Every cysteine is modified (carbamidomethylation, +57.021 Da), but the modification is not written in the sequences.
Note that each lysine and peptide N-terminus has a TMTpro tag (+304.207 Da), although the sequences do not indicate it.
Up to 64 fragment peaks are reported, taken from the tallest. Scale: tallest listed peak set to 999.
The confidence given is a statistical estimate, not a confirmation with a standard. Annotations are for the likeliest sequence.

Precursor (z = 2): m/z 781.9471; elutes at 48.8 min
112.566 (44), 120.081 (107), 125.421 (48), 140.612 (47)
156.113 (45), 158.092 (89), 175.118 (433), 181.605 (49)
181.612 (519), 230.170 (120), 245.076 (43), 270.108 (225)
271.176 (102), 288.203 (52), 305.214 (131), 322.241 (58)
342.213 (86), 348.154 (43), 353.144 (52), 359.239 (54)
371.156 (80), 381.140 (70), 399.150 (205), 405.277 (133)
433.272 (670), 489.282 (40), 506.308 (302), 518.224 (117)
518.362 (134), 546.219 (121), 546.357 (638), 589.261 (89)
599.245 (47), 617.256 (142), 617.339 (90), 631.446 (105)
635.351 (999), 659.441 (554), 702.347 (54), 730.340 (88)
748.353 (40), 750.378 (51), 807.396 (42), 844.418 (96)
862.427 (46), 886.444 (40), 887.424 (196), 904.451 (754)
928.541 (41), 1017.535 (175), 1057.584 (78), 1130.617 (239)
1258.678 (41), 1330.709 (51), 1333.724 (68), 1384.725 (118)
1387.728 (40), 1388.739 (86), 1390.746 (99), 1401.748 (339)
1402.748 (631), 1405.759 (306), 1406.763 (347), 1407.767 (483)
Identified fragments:
175.118  y1
288.203  y2
359.239  y3
506.308  y4
635.351  y5
750.378  y6
807.396  y7
904.451  y8
1017.535  y9
1130.617  y10
433.272  b1
546.357  b2
659.441  b3
928.541  b6
1057.584  b7
158.092  y1-NH3
271.176  y2-NH3
342.213  y3-NH3
489.282  y4-NH3
617.339  y5-H2O
886.444  y8-H2O
887.424  y8-NH3
405.277  a1
518.362  a2
631.446  a3
245.076  int DE
270.108  int PGD
348.154  int EFA
399.150  int PGDE
546.219  int PGDEF
617.256  int PGDEFA
120.081  F immonium
305.214  intact tag
Candidates:
1. QLIPGDEFALR (very high)
Elemental formula: C65[13C]7H116N16[15N]2O20
Calculated monoisotopic mass: 1561.8789 Da
Bond coverage: 10 of 10
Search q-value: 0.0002
Protein: Insulin gene enhancer protein ISL-1 (ISL1, P61371)
Residues: 113-123
Stretches of unproven order: none

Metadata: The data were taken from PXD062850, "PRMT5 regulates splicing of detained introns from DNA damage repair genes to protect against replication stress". The sample was sourced from Homo sapiens. The sample: material: Merkel cell carcinoma cells. Protein digestion was performed with trypsin. Instrument used: Orbitrap Eclipse. Fragmentation used: HCD.